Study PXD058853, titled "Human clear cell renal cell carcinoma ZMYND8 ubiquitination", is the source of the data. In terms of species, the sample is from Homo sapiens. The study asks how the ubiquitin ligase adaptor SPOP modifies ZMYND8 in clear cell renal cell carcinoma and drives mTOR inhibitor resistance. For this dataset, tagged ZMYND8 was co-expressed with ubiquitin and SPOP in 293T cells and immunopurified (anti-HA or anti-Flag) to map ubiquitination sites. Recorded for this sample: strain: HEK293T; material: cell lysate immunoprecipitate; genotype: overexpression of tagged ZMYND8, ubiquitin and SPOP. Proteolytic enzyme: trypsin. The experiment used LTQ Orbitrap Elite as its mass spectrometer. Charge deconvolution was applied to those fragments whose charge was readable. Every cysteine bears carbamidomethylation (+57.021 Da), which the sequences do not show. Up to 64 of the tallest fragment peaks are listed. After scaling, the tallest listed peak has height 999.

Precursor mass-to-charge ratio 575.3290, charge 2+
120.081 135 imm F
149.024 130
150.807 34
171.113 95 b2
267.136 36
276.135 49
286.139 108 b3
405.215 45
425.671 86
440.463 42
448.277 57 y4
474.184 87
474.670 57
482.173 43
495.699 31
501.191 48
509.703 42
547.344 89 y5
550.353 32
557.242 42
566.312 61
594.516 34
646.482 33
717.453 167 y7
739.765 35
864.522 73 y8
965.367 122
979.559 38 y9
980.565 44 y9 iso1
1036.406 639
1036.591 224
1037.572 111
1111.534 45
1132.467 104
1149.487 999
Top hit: IGDFGLVTSLK
Conf.: 0.99
Lower-ranked matches: nothing close
Matched intensity: 20% | Cleavages seen: 5 of 10 | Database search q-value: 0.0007 | From protein: Interferon-induced, double-stranded RNA-activated protein kinase (EIF2AK2, P19525) | Position in protein: 430-440 | Organism: Homo sapiens | Observed mass: 1148.643 Da | Residues whose order the peaks leave open: I1-G2, G5-L6, T8-K11